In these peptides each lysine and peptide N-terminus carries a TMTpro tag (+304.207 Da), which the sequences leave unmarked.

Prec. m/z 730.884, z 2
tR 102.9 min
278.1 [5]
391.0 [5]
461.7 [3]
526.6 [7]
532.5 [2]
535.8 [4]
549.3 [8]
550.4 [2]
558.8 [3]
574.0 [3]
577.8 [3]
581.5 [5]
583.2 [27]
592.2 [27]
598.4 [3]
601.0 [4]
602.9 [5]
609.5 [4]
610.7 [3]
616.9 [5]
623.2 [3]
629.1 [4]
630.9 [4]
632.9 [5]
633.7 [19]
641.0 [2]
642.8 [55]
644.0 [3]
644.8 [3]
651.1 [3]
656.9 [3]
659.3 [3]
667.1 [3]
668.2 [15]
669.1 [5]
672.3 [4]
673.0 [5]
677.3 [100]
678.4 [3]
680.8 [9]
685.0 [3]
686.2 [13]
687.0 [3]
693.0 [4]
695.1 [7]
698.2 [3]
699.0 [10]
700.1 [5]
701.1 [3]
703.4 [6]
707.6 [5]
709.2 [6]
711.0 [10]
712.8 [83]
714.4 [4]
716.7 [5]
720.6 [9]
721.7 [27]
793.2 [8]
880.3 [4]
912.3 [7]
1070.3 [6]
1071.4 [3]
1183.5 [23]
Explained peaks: 278.1 y3+ +TSA, 391.0 y4+ +I, 549.3 y6+ +GT, 793.2 y8+ +PF, 880.3 y9+ +S, 668.2 b3+ +EFS, 912.3 b5+ +PF, 1070.3 b7+ +GT, 1183.5 b8+ +I, 721.7 p-H2O++, 550.4 y6+ M+1, 669.1 b3+ M+1, 1071.4 b7+ M+1
Assignment: EFSPFGTITSA (favoured, 70%)
Measured neutral mass: 1459.753 Da

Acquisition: Sampled organism(s): Homo sapiens. Experimental condition: strain: THP-1; material: cells, anti-FLAG immunoprecipitate; treatment: anti-FLAG pull-down; mixed bait: parental, FLAG-KANSL2, FLAG-KANSL3, FLAG-KAT8. The enzyme used for digestion was trypsin. Mass spectrometer Orbitrap Fusion Lumos, fragmentation CID. The fragment scans are low resolution (about ±0.5 m/z).